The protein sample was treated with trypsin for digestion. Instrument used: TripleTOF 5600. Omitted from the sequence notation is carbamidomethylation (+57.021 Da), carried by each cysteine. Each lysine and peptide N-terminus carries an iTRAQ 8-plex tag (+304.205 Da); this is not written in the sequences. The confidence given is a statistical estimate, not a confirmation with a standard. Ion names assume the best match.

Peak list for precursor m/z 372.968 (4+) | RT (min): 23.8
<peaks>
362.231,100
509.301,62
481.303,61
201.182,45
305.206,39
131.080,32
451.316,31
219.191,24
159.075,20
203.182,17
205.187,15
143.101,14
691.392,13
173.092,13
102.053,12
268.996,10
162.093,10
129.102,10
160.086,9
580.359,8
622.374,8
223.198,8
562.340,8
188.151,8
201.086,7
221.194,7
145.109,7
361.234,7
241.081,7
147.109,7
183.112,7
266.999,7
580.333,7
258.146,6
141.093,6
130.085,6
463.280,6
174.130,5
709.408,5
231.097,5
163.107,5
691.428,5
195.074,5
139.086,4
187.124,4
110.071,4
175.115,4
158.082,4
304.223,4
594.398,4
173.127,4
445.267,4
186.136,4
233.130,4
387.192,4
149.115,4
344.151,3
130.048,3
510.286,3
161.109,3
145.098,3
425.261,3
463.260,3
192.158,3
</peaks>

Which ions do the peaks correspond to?
102.053 E immonium, 362.231 b1+, 451.316 y1+, 481.303 a2+, 509.301 b2+, 580.359 y2+, 691.392 y3-H2O+

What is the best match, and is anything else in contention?
  GFLSAEEK (99%)

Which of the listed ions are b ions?
b1 and b2.

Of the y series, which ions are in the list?
y1 and y2.